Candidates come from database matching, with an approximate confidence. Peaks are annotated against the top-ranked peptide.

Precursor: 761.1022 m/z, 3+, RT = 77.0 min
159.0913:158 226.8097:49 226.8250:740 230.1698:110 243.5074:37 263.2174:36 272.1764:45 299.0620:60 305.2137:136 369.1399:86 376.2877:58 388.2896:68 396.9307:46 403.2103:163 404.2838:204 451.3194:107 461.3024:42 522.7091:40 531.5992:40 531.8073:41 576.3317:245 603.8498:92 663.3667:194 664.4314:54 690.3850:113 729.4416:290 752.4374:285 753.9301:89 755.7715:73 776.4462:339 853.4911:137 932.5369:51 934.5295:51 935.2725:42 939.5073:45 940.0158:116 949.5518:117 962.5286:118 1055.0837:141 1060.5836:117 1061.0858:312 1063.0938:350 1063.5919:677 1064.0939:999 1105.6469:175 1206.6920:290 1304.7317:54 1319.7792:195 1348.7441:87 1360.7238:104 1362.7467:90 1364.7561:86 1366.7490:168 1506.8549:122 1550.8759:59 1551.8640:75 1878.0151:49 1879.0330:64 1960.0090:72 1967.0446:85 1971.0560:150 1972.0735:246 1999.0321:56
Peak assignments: 403.2103 y3; 949.5518 y5; 1105.6469 y7; 1206.6920 y8; 603.8498 y8 2+; 1319.7792 y9; 853.4911 y12 2+; 1878.0151 y14; 939.5073 y14 2+; 404.2838 b1; 461.3024 b2; 576.3317 b3; 663.3667 b4; 776.4462 b5; 962.5286 b6; 932.5369 y5-NH3; 376.2877 a1; 934.5295 a6; 159.0913 immonium W; 305.2137 intact tag; 1879.0330 y14 iso1
Putative IDs:
  [TMTpro]-VGDSLWLTGVNK[TMTpro]PMR - confident
Monoisotopic mass: 2280.2910 Da; Mass error: -2.7 ppm; Matched intensity: 31%; Backbone bonds with an ion: 10 of 14; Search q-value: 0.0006; Neutral mass: 2280.285 Da; Residues the ladder does not order: G9-V10, N11-K12, P13-R15

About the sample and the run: The digesting enzyme was trypsin. Mass spectrometer used: Orbitrap Fusion Lumos.